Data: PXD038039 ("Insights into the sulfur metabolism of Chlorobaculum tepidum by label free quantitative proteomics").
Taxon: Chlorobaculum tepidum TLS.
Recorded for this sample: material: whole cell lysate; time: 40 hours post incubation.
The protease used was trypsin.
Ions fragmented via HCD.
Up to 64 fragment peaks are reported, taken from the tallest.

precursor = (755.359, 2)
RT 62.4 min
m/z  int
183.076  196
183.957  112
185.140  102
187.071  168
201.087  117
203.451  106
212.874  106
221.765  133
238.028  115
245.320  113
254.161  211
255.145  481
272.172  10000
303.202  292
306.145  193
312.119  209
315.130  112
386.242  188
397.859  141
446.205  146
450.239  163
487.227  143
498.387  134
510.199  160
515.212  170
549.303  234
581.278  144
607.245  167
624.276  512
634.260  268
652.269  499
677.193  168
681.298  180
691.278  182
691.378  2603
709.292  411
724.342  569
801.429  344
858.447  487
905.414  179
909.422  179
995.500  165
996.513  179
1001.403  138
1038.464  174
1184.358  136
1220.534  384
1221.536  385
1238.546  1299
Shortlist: {"EAEGQHGPVFADPR": "very likely, 90%"}
Share of listed intensity explained: 71%
Bonds covered: 6 of 13
Protein's organism: Chlorobaculum tepidum
Measured neutral mass: 1508.703 Da
Assignments: 183.076 -> b2-H2O; 187.071 -> int EG; 201.087 -> b2; 254.161 -> y2-H2O; 255.145 -> y2-NH3; 272.172 -> y2; 312.119 -> b3-H2O; 315.130 -> int EGQ; 515.212 -> b5; 624.276 -> a6; 634.260 -> b6-H2O; 652.269 -> b6; 681.298 -> a7; 691.278 -> b7-H2O; 709.292 -> b7; 801.429 -> y7; 858.447 -> y8; 905.414 -> b9; 995.500 -> y9; 1220.534 -> b12-H2O; 1221.536 -> b12-H2O+i; 1238.546 -> b12